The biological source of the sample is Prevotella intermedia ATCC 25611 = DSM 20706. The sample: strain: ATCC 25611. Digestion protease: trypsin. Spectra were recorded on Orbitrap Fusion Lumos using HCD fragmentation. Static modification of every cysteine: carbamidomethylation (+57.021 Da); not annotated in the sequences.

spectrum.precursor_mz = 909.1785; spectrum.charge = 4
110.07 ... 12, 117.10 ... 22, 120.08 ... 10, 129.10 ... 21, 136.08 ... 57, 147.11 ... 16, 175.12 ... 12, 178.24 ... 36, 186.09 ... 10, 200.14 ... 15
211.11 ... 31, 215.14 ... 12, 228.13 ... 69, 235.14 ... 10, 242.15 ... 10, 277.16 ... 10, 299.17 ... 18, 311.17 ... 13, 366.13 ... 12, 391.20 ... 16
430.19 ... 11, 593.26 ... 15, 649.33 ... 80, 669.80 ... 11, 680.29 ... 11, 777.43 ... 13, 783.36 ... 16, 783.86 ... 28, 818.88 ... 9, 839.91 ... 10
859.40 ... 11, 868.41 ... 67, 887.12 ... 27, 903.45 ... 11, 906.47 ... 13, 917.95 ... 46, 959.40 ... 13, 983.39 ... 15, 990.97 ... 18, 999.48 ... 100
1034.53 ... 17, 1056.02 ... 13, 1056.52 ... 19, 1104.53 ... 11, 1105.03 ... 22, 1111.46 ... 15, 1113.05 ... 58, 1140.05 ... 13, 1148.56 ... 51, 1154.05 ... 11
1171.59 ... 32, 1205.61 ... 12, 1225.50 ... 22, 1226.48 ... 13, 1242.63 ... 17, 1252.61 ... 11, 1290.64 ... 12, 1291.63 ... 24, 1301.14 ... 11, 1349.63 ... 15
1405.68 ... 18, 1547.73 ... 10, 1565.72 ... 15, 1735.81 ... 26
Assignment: VQSDYSSTDAGNLANLYVGLCYAHQEKPNW[Trp->Kynurenin]TK [good, 85%]
PTMs: oxidation to kynurenine on W30
Molecular formula: C158H237N43O54S
Calculated monoisotopic mass: 3632.6842 Da
Precursor mass error: +0.2 ppm
Matched intensity: 78%
Bonds covered: 24 of 31
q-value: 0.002
Precursor neutral mass: 3632.685 Da
Order taken from the database: V1-Q2, S3-D4, S7-D9, P28-T31
Assignments: 147.11 -> y1, 649.33 -> y5, 777.43 -> y6, 906.47 -> y7, 1034.53 -> y8, 1171.59 -> y9, 391.20 -> y9^3+, 1242.63 -> y10, 1405.68 -> y11, 1565.72 -> y12, 783.36 -> y12^2+, 839.91 -> y13^2+, 1735.81 -> y14, 868.41 -> y14^2+, 917.95 -> y15^2+, 999.48 -> y16^2+, 1056.02 -> y17^2+, 1113.05 -> y18^2+, 1148.56 -> y19^2+, 1290.64 -> y22^2+, 228.13 -> b2, 430.19 -> b4, 593.26 -> b5, 680.29 -> b6, 983.39 -> b9, 1111.46 -> b11, 1225.50 -> b12, 129.10 -> y1-H2O, 859.40 -> y14-H2O^2+, 990.97 -> y16-NH3^2+, 1104.53 -> y18-NH3^2+, 1140.05 -> y19-NH3^2+, 211.11 -> b2-NH3, 200.14 -> a2, 186.09 -> AN internal, 277.16 -> LY internal, 299.17 -> NLA internal, 366.13 -> SDY internal, 110.07 -> immonium H, 136.08 -> immonium Y, 783.86 -> y12^2+ isotope, 1056.52 -> y17^2+ isotope, 1105.03 -> y18-NH3^2+ isotope